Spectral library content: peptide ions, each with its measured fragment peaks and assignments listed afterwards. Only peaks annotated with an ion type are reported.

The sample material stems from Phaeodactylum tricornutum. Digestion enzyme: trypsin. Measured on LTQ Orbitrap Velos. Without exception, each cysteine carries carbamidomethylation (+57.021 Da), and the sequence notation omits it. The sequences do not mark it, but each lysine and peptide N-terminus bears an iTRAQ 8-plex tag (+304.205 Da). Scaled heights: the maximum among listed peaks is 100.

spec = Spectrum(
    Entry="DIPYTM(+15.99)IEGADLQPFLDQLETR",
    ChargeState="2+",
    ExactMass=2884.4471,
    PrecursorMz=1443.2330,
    peaks=[(175.119,5,"y(1)"),(261.122,3,"internal PY"),(276.167,9,"y(2)"),(344.162,2,"internal PYT-H2O"),(357.179,2,"internal DLQ"),(362.172,4,"internal PYT"),(420.236,100,"b(1)"),(473.239,4,"internal PFLD"),(505.324,8,"a(2)"),(509.209,2,"internal PYTM(+15.99)"),(518.293,3,"y(4)"),(533.320,18,"b(2)"),(628.333,2,"y(5)-H2O"),(629.325,3,"y(5)-NH3"),(630.377,3,"b(3)"),(646.350,29,"y(5)"),(761.379,4,"y(6)"),(793.430,2,"b(4)"),(894.481,2,"b(5)"),(1101.557,3,"y(9)-NH3"),(1118.582,9,"y(9)"),(1359.723,13,"y(11)"),(1474.765,2,"y(12)"),(1602.803,6,"y(14)")]
)
Reliability: almost certain

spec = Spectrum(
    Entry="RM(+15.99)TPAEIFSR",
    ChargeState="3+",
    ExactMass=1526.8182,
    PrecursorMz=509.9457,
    peaks=[(158.091,1,"y(1)-NH3"),(175.119,5,"y(1)"),(231.158,2,"b(1)++"),(245.124,2,"y(2)-NH3"),(262.152,1,"y(2)"),(305.212,1,"intact tag"),(409.219,2,"y(3)"),(410.222,3,"y(7)++"),(488.612,100,"p-CH4SO+++"),(503.766,4,"b(6)++"),(503.942,2,"p-H2O+++"),(522.302,3,"y(4)"),(560.308,2,"b(7)++"),(651.345,4,"y(5)"),(722.385,3,"y(6)"),(819.436,9,"y(7)"),(920.484,2,"y(8)"),(942.536,2,"b(6)-CH4SO")]
)
Reliability: almost certain

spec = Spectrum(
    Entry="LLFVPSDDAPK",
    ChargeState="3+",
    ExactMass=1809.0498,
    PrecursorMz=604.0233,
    peaks=[(157.097,9,"internal PS-CO"),(185.092,9,"internal PS"),(274.688,54,"y(2)++"),(282.109,6,"internal PSD-H2O"),(300.119,11,"internal PSD"),(305.210,12,"intact tag"),(390.299,4,"a(1)"),(415.145,42,"internal PSDD"),(418.294,37,"b(1)"),(451.316,30,"y(1)"),(486.183,14,"internal PSDDA"),(503.384,5,"a(2)"),(508.273,4,"y(7)-H2O++"),(517.275,18,"y(7)++"),(531.377,60,"b(2)"),(548.367,100,"y(2)"),(619.406,15,"y(3)"),(650.449,16,"a(3)"),(678.445,98,"b(3)"),(734.431,7,"y(4)"),(749.517,10,"a(4)"),(777.514,61,"b(4)"),(849.458,7,"y(5)"),(936.489,11,"y(6)"),(1033.544,19,"y(7)"),(1191.654,7,"b(8)"),(1262.693,4,"b(9)")]
)
Reliability: almost certain

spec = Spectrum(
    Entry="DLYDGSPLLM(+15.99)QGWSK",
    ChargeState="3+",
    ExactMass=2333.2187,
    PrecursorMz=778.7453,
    peaks=[(136.076,19,"imm. Y"),(159.091,17,"imm. W"),(183.150,14,"internal PL-CO"),(211.144,13,"internal PL"),(276.102,16,"internal M(+15.99)Q"),(305.209,27,"intact tag"),(420.236,25,"b(1)"),(451.316,60,"y(1)"),(533.320,24,"b(2)"),(538.346,100,"y(2)"),(696.383,18,"b(3)"),(724.426,31,"y(3)"),(781.449,67,"y(4)"),(811.410,33,"b(4)"),(868.425,18,"b(5)"),(892.479,19,"y(5)-NH3"),(909.508,38,"y(5)"),(937.451,54,"b(6)-H2O"),(955.462,90,"b(6)"),(992.538,10,"y(6)-CH4SO"),(1056.542,17,"y(6)"),(1165.600,80,"b(8)"),(1278.685,26,"b(9)")]
)
Reliability: almost certain

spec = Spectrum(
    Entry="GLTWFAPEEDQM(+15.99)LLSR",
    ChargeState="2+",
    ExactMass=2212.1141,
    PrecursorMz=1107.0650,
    peaks=[(159.092,8,"imm. W"),(175.119,34,"y(1)"),(245.124,9,"y(2)-NH3"),(262.150,8,"y(2)"),(316.163,10,"internal FAP"),(356.146,13,"internal PEE"),(362.232,100,"b(1)"),(447.321,45,"a(2)"),(471.170,17,"internal PEED"),(475.316,52,"b(2)"),(488.317,17,"y(4)"),(548.371,9,"a(3)"),(558.354,27,"b(3)-H2O"),(576.362,41,"b(3)"),(599.229,9,"internal PEEDQ"),(699.414,70,"y(6)-CH4SO"),(734.446,23,"a(4)"),(762.440,20,"b(4)"),(881.514,12,"a(5)"),(909.516,22,"b(5)"),(943.478,9,"y(8)-CH4SO"),(980.544,25,"b(6)"),(1169.581,46,"y(10)-CH4SO"),(1387.685,21,"y(12)-CH4SO"),(1573.754,15,"y(13)-CH4SO")]
)
Reliability: almost certain